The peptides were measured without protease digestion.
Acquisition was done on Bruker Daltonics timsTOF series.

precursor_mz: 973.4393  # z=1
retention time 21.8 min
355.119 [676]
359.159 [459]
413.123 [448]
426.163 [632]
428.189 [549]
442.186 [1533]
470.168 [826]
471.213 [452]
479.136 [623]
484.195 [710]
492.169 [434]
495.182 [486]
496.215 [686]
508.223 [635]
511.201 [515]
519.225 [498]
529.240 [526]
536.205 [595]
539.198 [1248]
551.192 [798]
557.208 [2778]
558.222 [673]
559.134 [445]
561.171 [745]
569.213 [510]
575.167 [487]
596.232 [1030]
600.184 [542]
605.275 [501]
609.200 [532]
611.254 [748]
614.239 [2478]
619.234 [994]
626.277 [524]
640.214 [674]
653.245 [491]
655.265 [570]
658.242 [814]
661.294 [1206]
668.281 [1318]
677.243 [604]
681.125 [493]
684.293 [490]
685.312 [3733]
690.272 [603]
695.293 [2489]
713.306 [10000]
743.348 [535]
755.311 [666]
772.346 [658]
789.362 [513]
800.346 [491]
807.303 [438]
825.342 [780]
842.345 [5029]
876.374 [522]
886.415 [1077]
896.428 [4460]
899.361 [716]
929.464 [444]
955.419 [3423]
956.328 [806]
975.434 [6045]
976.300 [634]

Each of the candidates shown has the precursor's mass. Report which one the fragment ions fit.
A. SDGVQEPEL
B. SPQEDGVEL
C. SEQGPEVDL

B, sequence SPQEDGVEL. Matched fragment ions of the b and y series: 4 for A, 8 for B and 2 for C.

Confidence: 99%
Fragment ions: 661.294 y6; 789.362 y7; 886.415 y8; 442.186 b4; 557.208 b5; 614.239 b6; 713.306 b7; 842.345 b8; 772.346 y7-NH3; 539.198 b5-H2O; 596.232 b6-H2O; 695.293 b7-H2O; 825.342 b8-NH3; 685.312 a7; 955.419 precursor-H2O; 626.277 internal PQEDGV